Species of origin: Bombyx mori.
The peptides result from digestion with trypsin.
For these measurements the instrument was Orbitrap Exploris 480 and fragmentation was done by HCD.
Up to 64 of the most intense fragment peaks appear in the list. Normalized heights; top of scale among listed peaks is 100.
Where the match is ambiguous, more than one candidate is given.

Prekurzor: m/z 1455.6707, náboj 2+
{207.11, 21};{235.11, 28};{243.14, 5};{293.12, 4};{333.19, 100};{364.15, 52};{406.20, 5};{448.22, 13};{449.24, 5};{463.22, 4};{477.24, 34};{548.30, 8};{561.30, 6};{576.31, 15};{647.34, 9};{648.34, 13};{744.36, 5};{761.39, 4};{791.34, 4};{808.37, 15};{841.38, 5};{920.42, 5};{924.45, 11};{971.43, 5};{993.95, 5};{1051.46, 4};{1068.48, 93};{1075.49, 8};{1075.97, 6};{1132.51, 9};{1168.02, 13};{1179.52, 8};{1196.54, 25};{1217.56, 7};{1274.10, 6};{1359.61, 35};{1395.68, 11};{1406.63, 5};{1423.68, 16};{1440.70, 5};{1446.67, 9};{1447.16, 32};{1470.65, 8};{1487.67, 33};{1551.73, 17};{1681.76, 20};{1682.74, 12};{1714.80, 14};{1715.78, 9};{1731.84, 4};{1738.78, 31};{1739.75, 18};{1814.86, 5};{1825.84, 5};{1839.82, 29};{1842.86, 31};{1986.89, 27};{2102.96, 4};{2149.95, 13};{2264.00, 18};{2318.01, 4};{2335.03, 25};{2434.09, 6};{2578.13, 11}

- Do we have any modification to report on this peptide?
  Yes. Modification(s): carbamidomethylation on H12 and carbamidomethylation on C18.

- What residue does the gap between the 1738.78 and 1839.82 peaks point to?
  The gap comes to 101.04. The residue that fits is threonine (T), residue mass 101.05.

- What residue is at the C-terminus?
  R, arginine.

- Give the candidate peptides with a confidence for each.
  AYELVANYFTGH[+57.0215]QYQPYC[+57.0215]SIDGTR
Est. probability: 90%

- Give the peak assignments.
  {"a2": 207.11, "b2": 235.11, "internal EL": 243.14, "internal YE": 293.12, "y3": 333.19, "b3": 364.15, "internal YEL": 406.20, "y4": 448.22, "a4": 449.24, "b4": 477.24, "y5": 561.30, "b5": 576.31, "b6": 647.34, "y6": 648.34, "b7-NH3": 744.36, "b7": 761.39, "y7-NH3": 791.34, "y7": 808.37, "y13²⁺": 841.38, "y15²⁺": 920.42, "b8": 924.45, "y8": 971.43, "y16²⁺": 993.95, "y9-NH3": 1051.46, "y9": 1068.48, "y17²⁺": 1075.49, "y18²⁺": 1132.51, "y19²⁺": 1168.02, "y10-NH3": 1179.52, "y10": 1196.54, "y20²⁺": 1217.56, "y21²⁺": 1274.10, "y11": 1359.61, "a12": 1395.68, "b12": 1423.68, "p-H2O²⁺": 1446.67, "p-NH3²⁺": 1447.16, "y12-NH3": 1470.65, "y12": 1487.67, "b13": 1551.73, "y13": 1681.76, "b14": 1714.80, "y14": 1738.78, "a15": 1814.86, "b15-NH3": 1825.84, "y15": 1839.82, "b15": 1842.86, "y16": 1986.89, "b17": 2102.96, "y17": 2149.95, "y18": 2264.00, "y19-NH3": 2318.01, "y19": 2335.03, "y20": 2434.09, "b21": 2578.13}